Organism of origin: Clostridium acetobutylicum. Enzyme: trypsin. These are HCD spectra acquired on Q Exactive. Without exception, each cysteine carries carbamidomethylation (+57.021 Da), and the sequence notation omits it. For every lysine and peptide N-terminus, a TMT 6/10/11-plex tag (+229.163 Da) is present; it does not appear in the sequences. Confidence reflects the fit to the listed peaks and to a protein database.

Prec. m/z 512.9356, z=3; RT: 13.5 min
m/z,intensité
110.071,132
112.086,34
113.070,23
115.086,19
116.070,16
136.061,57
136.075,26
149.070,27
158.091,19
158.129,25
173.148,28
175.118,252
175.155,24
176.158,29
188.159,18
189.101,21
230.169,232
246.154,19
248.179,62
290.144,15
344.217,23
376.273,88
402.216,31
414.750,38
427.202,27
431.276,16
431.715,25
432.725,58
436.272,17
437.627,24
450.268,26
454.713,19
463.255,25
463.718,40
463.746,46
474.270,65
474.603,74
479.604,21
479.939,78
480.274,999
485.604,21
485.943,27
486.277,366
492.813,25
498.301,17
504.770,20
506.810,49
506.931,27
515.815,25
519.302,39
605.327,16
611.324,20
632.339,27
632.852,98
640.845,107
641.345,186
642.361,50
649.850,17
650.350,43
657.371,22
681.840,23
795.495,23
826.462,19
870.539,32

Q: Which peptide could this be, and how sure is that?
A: GDKS[Phospho]AIHDR
Estimated confidence: near certain, 99%

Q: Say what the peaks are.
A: {"110.071": "immonium H", "112.086": "immonium R-NH3", "158.091": "y1-NH3", "175.118": "y1", "230.169": "tag ion", "290.144": "y2", "402.216": "b2", "414.750": "b4-H3PO4 2+", "427.202": "y3", "450.268": "b5-H3PO4 2+", "480.274": "precursor-H3PO4 3+", "506.810": "b6-H3PO4 2+", "506.931": "precursor-H2O 3+", "519.302": "y7-H3PO4 2+", "611.324": "y5", "632.852": "b8-H3PO4 2+", "681.840": "b8 2+"}

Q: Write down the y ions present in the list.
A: y1, y2, y3 and y5.